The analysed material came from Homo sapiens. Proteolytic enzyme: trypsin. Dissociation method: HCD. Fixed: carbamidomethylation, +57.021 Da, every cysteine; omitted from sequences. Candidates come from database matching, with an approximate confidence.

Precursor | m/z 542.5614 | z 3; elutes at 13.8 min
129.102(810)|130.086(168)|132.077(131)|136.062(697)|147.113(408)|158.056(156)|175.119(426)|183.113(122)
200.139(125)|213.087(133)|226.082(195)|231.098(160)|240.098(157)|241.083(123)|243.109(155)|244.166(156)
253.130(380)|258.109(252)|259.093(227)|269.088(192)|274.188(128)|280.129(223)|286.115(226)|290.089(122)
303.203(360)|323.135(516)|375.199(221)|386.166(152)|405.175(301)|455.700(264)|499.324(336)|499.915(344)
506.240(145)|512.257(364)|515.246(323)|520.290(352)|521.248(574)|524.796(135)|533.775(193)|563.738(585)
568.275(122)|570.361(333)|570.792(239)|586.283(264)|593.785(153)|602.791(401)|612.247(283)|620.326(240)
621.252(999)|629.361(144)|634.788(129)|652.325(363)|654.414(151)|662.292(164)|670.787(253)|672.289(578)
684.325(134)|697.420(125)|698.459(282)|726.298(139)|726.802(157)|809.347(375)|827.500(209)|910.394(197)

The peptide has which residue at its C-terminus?
Arginine, symbol R.

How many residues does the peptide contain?
13 amino acid residues.

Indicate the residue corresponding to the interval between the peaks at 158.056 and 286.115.
The difference is 128.059, which corresponds to glutamine (Q), residue mass 128.059.

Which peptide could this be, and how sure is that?
[+43.0058]-NQVDSETHCHAER (prob. 99%)

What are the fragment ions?
158.056 (b1), 175.119 (y1), 269.088 (b2-NH3), 286.115 (b2), 375.199 (y3), 405.175 (y6++), 455.700 (y7++), 512.257 (y4), 563.738 (y9++), 612.247 (y10-H2O++), 621.252 (y10++), 670.787 (y11++), 672.289 (y5), 809.347 (y6), 910.394 (y7)

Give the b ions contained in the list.
b1 and b2.